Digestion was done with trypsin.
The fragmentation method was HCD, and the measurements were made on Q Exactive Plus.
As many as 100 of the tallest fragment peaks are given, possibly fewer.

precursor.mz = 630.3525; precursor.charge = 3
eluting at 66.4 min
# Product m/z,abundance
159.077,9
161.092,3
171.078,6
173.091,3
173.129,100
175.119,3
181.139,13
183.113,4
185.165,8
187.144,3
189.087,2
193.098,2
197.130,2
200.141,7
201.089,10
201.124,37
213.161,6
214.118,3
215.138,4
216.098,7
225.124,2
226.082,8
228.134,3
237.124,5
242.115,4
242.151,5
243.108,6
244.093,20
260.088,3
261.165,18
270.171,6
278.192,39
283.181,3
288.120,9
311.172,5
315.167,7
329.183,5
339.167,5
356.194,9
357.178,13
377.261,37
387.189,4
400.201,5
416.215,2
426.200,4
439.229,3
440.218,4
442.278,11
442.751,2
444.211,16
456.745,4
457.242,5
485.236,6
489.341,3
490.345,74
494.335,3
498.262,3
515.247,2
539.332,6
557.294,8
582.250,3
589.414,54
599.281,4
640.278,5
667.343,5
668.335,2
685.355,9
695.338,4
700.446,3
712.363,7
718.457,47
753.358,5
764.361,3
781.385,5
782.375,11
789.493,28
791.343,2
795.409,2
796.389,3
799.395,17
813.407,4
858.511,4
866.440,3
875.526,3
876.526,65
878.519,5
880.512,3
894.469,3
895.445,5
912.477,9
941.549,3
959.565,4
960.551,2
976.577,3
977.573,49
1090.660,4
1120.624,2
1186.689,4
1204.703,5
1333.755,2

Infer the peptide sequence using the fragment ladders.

Given a precursor m/z of 630.3525 and a charge of 3+, the neutral mass equals 1888.036 Da.

Here is the y series, read from the C-terminus and starting from water plus a proton (19.018):
y1 181.139: +162.121 = R(+6.02)
y2 278.192: +97.053 = P
y3 377.261: +99.069 = V
y4 490.345: +113.084 = L/I
y5 589.414: +99.069 = V
y6 718.457: +129.043 = E
y7 789.493: +71.036 = A
y8 876.526: +87.033 = S
y9 977.573: +101.047 = T
y10 1090.660: +113.087 = L/I
y11 1204.703: +114.043 = N
From the end of the y ladder to the whole peptide (MH+): 684.34 = residues not identified by this step

b ions in order from the N-terminus, measured from a proton (1.007):
b2 201.124: +200.117 = a mass that would fit L/I + S, or T + V
b3 315.167: +114.043 = N
b4 444.211: +129.044 = E
b5 557.294: +113.083 = L/I
b6 685.355: +128.061 = Q
b7 799.395: +114.040 = N
b8 912.477: +113.082 = L/I

Partial sequence: {200.117}NELQNLTSAEVLVPR[+6.0201]. Each L may be isoleucine.

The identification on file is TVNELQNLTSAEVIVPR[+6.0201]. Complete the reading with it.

TV weighs 200.116, for the gap of 200.117.
Its calculated mass is 1888.036 Da, and the precursor gives 1888.036.

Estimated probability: 0.99
Peak annotations:
- internal-SA, 159.077
- internal-TS-28, 161.092
- internal-TS-18, 171.078
- internal-AE-28, 173.091
- a2, 173.129
- y1, 181.139
- b2-18, 183.113
- internal-VI-28, 185.165
- internal-LT-28, 187.144
- internal-TS, 189.087
- internal-VP, 197.130
- internal-NL-28, 200.141
- internal-AE, 201.089
- b2, 201.124
- internal-VI, 213.161
- internal-VN, 214.118
- internal-LT, 215.138
- internal-NE-28, 216.098
- internal-NE-18, 226.082
- internal-NL, 228.134
- internal-LQ, 242.151
- internal-QN, 243.108
- internal-NE, 244.093
- y2-17, 261.165
- y2, 278.192
- internal-SAE, 288.120
- internal-NLT-18, 311.172
- b3, 315.167
- internal-NLT, 329.183
- internal-NEL-18, 339.167
- internal-LQN, 356.194
- internal-NEL, 357.178
- y3, 377.261
- internal-SAEV, 387.189
- a4, 416.215
- b4-18, 426.200
- b4, 444.211
- internal-QNLT, 457.242
- internal-NELQ, 485.236
- y4, 490.345
- b5, 557.294
- y5, 589.414
- b6-18, 667.343
- b6, 685.355
- y6-18, 700.446
- y6, 718.457
- b7-18, 781.385
- b7-17, 782.375
- y7, 789.493
- b7, 799.395
- y8-18, 858.511
- y8, 876.526
- b8-18, 894.469
- b8, 912.477
- y9-18, 959.565
- y9-17, 960.551
- y9, 977.573
- y10, 1090.660
- y11-18, 1186.689
- y11, 1204.703